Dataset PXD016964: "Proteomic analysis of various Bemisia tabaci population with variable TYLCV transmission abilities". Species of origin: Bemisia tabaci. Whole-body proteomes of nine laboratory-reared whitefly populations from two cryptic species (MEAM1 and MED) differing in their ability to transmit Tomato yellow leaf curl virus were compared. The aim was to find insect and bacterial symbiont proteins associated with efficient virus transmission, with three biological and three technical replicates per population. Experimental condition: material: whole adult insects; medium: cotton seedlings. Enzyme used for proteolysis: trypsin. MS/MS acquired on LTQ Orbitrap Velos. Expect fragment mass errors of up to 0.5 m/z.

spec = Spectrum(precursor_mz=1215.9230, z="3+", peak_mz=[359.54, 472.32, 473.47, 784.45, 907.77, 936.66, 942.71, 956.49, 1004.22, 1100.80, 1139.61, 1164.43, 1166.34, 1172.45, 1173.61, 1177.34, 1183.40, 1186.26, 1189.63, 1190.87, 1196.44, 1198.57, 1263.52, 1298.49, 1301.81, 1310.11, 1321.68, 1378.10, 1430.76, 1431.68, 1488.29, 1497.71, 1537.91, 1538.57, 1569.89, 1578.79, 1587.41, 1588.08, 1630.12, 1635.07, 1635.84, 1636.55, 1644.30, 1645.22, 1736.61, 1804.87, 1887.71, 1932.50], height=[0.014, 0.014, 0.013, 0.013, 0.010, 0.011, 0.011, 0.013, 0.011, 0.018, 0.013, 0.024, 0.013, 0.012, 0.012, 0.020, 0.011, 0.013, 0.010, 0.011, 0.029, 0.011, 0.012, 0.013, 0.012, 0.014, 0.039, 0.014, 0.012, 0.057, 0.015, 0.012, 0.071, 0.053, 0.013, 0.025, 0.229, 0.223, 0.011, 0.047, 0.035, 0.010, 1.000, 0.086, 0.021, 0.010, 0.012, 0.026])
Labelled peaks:
1644.30: b(30)^2
1587.41: b(29)^2
1431.68: b(26)^2
1538.57: b(28)^2
1321.68: b(24)^2
1578.79: b(29)-H2O^2
1736.61: b(32)^2
Peptide candidates: {"DRFPN(deam)AILATEEDAAVFAMNVYSDGYNVVIPSR": "about even, 40%", "DRFPNAILATEEDAAVFAMN(deam)VYSDGYNVVIPSR": "less likely, 30%"}
These differ only in where the modification sits.
Measured neutral mass: 3644.747 Da